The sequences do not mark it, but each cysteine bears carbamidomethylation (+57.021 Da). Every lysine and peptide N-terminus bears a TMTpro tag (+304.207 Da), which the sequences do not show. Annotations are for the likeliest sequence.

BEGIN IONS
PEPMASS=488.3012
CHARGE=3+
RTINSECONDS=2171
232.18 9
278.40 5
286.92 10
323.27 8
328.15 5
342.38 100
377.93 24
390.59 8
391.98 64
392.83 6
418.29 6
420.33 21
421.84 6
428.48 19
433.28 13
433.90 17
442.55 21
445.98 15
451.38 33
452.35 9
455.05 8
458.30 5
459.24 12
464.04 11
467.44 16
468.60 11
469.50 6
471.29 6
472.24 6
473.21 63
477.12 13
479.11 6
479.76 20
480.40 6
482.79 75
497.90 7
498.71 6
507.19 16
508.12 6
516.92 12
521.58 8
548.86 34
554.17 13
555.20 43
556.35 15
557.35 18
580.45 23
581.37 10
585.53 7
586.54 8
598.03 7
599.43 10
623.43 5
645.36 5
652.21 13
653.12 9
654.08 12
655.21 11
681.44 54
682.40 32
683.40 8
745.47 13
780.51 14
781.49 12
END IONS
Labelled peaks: y1 = 451.38, y2 = 580.45, y3 = 681.44, y4 = 780.51, b1 = 418.29, b2^2 = 278.40, b3^2 = 342.38, b4^2 = 391.98, b5^2 = 442.55, b5-H2O^2 or y1-H2O = 433.28, y1 iso1 = 452.35, y2 iso1 = 581.37
Best match: LHQVTEK [very high]
Intensity explained: 32%
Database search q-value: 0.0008
Observed mass: 1461.882 Da
Order not shown by the fragments: none

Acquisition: Material from Rattus norvegicus was analysed. Recorded for this sample: material: neurointermediate lobe of pituitary; strain: Sprague Dawley; fraction: 10. The proteins underwent trypsin digestion. Note that the data were acquired on Orbitrap Fusion Lumos with CID fragmentation. Expect fragment mass errors of up to 0.5 m/z.